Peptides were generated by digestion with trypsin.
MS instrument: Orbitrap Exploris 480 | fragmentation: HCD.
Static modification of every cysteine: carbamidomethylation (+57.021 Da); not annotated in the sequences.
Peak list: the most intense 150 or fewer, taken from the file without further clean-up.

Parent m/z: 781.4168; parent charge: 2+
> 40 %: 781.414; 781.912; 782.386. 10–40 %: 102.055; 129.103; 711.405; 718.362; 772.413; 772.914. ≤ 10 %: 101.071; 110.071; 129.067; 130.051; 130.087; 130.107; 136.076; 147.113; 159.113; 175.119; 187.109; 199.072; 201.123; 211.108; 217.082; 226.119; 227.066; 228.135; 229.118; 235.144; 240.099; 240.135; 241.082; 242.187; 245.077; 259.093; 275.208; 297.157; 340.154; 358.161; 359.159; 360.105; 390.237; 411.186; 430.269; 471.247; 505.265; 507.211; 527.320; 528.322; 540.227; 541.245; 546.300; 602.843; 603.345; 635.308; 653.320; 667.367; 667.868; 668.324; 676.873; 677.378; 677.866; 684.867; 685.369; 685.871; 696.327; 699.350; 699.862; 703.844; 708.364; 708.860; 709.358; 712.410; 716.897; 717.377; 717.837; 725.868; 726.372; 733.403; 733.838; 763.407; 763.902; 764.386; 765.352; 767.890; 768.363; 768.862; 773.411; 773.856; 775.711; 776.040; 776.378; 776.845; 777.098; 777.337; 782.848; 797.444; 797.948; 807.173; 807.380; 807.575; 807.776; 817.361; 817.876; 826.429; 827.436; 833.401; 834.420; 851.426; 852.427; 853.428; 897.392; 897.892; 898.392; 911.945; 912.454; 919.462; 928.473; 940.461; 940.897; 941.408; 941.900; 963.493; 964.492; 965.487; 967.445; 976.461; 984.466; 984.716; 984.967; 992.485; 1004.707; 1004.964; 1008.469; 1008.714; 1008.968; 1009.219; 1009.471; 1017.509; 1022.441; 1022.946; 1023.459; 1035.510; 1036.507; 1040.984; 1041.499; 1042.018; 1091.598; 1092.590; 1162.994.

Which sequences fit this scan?
EVELKHDPSPPSVK
Assignment confidence: 0.99
Could also be: n/a

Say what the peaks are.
{"102.055": "a(1)", "110.071": "imm(H)", "129.103": "y(1)-H2O", "130.087": "y(1)-NH3", "130.107": "y(1)-H2O 13C", "147.113": "y(1)", "201.123": "a(2)", "211.108": "b(2)-H2O", "229.118": "b(2)", "340.154": "b(3)-H2O", "358.161": "b(3)", "430.269": "y(4)", "471.247": "b(4)", "527.320": "y(5)", "528.322": "y(5) 13C", "546.300": "y(10)^2", "602.843": "y(11)^2", "603.345": "y(11)^2 13C", "667.367": "y(12)^2", "667.868": "y(12)^2 13C", "699.350": "b(13)-H2O^2", "699.862": "b(13)-NH3^2", "708.364": "b(13)^2", "708.860": "b(13)^2 13C", "709.358": "b(13)^2 13C2", "711.405": "y(7)", "712.410": "y(7) 13C", "716.897": "y(13)^2", "772.413": "prec-H2O^2", "772.914": "prec-NH3^2", "773.411": "prec-NH3^2 13C", "781.414": "prec^2", "781.912": "prec^2 13C", "826.429": "y(8)", "827.436": "y(8) 13C", "851.426": "b(7)", "852.427": "b(7) 13C", "853.428": "b(7) 13C2", "963.493": "y(9)", "964.492": "y(9) 13C", "965.487": "y(9) 13C2", "1017.509": "b(9)-H2O", "1035.510": "b(9)", "1036.507": "b(9) 13C", "1091.598": "y(10)"}